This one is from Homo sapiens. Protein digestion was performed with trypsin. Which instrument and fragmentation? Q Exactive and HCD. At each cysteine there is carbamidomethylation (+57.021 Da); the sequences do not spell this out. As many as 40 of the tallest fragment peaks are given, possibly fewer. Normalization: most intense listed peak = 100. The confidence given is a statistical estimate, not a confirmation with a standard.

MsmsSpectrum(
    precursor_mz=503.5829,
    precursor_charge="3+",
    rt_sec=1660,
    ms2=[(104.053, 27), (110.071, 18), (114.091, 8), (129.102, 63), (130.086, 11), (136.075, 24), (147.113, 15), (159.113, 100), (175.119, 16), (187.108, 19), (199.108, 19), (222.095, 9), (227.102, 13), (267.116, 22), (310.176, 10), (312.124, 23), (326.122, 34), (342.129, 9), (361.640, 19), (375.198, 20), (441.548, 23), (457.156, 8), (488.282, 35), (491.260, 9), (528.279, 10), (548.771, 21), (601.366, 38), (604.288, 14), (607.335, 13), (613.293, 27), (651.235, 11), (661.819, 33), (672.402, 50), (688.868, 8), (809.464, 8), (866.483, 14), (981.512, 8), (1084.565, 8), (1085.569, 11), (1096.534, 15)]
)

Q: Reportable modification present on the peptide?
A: No, there is none to report.

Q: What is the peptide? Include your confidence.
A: SVPEDDGHALLAER
Confidence in the match: 0.99

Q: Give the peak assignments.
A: y1 (175.119); y3 (375.198); y4 (488.282); y5 (601.366); y6 (672.402); y7 (809.464); y8 (866.483); y9 (981.512); y9(2+) (491.260); y10 (1096.534); y10(2+) (548.771); y11(2+) (613.293); y12(2+) (661.819); y12(3+) (441.548); b2 (187.108); y11-18(2+) (604.288); a2 (159.113); internal PE-28 (199.108); internal PE (227.102); internal PED (342.129); internal PEDD (457.156); internal PEDDGH (651.235); Imm-H (110.071)